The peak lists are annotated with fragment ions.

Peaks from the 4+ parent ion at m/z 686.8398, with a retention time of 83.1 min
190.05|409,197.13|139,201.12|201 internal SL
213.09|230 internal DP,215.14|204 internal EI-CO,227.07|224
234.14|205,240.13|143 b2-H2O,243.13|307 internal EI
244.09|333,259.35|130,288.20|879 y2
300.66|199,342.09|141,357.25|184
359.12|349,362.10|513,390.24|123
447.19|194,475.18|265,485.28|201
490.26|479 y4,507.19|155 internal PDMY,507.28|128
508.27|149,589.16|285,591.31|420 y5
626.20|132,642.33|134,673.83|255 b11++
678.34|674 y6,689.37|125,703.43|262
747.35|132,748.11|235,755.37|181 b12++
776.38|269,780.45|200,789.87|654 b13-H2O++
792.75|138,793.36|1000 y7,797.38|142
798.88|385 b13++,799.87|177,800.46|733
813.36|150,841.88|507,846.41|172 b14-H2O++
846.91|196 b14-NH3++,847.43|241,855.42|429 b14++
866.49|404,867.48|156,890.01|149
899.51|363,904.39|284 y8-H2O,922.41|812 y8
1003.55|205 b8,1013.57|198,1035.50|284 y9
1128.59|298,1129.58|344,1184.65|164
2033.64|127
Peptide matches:
1. KEIEKFLDPDMYSLLEDSTSDLR: 99%
Mods: none; Formula: C120H190N28O43S; Calculated mass: 2743.3262 Da; Precursor mass error: +1.4 ppm; Intensity explained: 46%; Bonds covered: 11 of 22; Taxon: Homo sapiens; Precursor neutral mass: 2743.330 Da; Residues whose order the peaks leave open: K1-D8, P9-M11, S20-D21, L22-R23

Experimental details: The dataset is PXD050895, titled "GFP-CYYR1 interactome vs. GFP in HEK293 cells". This sample is of Homo sapiens origin. Sample details: strain: HEK293; material: cell lysate; extract: GFP-Trap affinity pull-down. Proteins were cut into peptides with trypsin. Instrument = Q Exactive HF-X; fragmentation = HCD.